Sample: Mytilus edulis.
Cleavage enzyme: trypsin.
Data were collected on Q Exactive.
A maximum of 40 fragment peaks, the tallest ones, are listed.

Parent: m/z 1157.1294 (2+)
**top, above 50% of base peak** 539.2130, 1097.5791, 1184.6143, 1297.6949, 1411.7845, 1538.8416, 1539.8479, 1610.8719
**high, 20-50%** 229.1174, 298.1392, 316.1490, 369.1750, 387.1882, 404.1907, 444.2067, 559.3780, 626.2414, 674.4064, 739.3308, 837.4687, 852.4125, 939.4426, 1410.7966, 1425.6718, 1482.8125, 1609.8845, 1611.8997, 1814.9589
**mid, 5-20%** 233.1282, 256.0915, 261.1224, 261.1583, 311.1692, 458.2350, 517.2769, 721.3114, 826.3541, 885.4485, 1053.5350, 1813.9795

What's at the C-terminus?
Lysine [K].

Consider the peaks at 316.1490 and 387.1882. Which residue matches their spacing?
The observed gap, 71.0392, agrees with the residue mass of alanine (A), 71.0371.

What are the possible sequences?
LDSALGFAGAIISPYYDSLLVK 90%

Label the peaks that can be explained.
| m/z | ion |
|---|---|
| 559.3780 | y5 |
| 674.4064 | y6 |
| 837.4687 | y7 |
| 1097.5791 | y9 |
| 1184.6143 | y10 |
| 1297.6949 | y11 |
| 1410.7966 | y12 |
| 1538.8416 | y14 |
| 1609.8845 | y15 |
| 1813.9795 | y17 |
| 229.1174 | b2 |
| 316.1490 | b3 |
| 387.1882 | b4 |
| 298.1392 | b3-H2O |
| 369.1750 | b4-H2O |
| 885.4485 | b10-H2O |
| 233.1282 | int PY-CO |
| 261.1224 | int PY |
| 539.2130 | int PYYD |
| 626.2414 | int PYYDS |
| 739.3308 | int PYYDSL |
| 1539.8479 | y14 13C |

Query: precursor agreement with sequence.
+6.0 ppm, based on a calculated m/z of 1157.1225.

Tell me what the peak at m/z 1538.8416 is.
m/z 1538.8416, ion y14, the last 14 residues (GAIISPYYDSLLVK), charge 1+.

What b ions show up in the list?
b2, b3 and b4.

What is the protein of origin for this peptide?
pyruvate carboxylase (MEDL_25754, A0A8S3RTJ0), residues 422 to 443.